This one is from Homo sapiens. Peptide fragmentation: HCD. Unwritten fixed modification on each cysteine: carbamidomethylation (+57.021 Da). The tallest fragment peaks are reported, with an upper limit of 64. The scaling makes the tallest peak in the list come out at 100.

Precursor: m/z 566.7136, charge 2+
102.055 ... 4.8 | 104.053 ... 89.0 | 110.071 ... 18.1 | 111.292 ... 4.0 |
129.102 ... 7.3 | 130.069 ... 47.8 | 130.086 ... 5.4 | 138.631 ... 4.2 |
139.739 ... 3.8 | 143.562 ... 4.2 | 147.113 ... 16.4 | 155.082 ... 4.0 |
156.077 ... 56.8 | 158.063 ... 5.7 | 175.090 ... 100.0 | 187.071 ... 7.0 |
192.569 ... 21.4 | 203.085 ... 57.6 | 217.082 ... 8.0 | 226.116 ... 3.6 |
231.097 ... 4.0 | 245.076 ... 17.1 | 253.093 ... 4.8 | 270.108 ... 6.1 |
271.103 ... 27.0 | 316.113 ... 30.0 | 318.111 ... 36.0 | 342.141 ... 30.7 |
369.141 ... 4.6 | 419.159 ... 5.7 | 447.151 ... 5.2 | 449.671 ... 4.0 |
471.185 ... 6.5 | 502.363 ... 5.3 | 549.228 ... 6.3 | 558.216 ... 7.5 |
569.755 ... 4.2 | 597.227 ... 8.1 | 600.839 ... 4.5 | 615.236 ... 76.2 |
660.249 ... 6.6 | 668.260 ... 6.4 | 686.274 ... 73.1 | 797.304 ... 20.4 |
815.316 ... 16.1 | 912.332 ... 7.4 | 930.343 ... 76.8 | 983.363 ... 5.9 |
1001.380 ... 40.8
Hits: {"MADEAGSEADH": "99%"}
Formula: C43H65N13O21S
Precursor mass error: -1.1 ppm
Bonds covered: 10 of 10
Order not fixed by the main ion series: none
Interpreted peaks: 102.055 = Imm-E, 104.053 = Imm-M, 110.071 = Imm-H, 156.077 = y1, 175.090 = a2, 187.071 = AD internal, 203.085 = b2, 217.082 = SE internal, 245.076 = DE internal, 253.093 = y2-H2O, 271.103 = y2, 316.113 = ADE internal, 318.111 = b3, 342.141 = y3, 419.159 = a4, 447.151 = b4, 471.185 = y4, 558.216 = y5, 597.227 = y6-H2O, 615.236 = y6, 668.260 = y7-H2O, 686.274 = y7, 797.304 = y8-H2O, 815.316 = y8, 912.332 = y9-H2O, 930.343 = y9, 983.363 = y10-H2O, 1001.380 = y10